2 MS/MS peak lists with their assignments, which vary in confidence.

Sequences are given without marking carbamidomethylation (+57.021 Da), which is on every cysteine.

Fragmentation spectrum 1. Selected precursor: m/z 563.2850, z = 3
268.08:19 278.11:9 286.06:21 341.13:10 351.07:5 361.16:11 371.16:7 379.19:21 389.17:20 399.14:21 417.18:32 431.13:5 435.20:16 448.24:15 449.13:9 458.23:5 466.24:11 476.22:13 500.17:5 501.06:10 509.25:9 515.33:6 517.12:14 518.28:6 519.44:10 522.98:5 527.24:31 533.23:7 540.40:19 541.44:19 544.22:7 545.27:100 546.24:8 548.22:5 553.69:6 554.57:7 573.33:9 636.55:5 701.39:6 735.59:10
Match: SMASGVGVGAGLGGGLNQR
Estimated probability: 40%
Observed mass: 1686.833 Da
Ions assigned:
* 417.18 = y3
* 286.06 = y2-NH3
* 735.59 = y17^2
* 533.23 = b6
* 701.39 = y7
* 515.33 = b6-H2O
* 522.98 = b13^2
* 636.55 = b16^2

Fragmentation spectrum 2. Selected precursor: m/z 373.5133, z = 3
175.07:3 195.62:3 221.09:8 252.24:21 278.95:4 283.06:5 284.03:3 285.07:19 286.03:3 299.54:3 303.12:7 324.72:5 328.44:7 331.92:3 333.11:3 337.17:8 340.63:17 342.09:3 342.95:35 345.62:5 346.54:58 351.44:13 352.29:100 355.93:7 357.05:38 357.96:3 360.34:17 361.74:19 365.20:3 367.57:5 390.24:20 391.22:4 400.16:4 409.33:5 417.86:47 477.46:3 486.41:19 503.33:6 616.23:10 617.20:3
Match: M(ox)HN(deam)SEISKR
Estimated probability: 98%
Elemental formula: C44H75N15O17S
Calculated mass: 1117.5186 Da
Precursor mass error: -0.5 ppm
Observed mass: 1117.518 Da
Order taken from the database: S4-E5
Ions assigned:
* 417.86 = y7^2
* 252.24 = y4^2
* 390.24 = y3
* 285.07 = b2
* 486.41 = y8^2
* 360.34 = y6^2
* 351.44 = y6-H2O^2
* 616.23 = b5
* 303.12 = y2
* 503.33 = y4
* 400.16 = b3
* 391.22 = y3 M+1
* 617.20 = b5 M+1
* 175.07 = y1
* 365.20 = b6^2

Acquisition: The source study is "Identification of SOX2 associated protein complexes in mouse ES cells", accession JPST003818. The biological source of the sample is Mus musculus. The study aimed to identify proteins associated with the transcription factor SOX2 in mouse embryonic stem cells. Flag-HA-tagged SOX2 was purified by tandem affinity purification from stably expressing E14 cells. Gel bands enriched in the SOX2 purification were excised and analysed by LC-MS/MS. The sample: strain: E14 embryonic stem cells; material: whole-cell extract; genotype: stable expression of Flag-HA-tagged SOX2; treatment: pull-down bait: Flag-HA-SOX2; extract: tandem affinity purification (anti-Flag M2, anti-HA), SDS-PAGE gel band. The protease used was trypsin. Measurements were performed with LTQ Orbitrap Velos Pro as the instrument. Expect fragment mass errors of up to 0.5 m/z.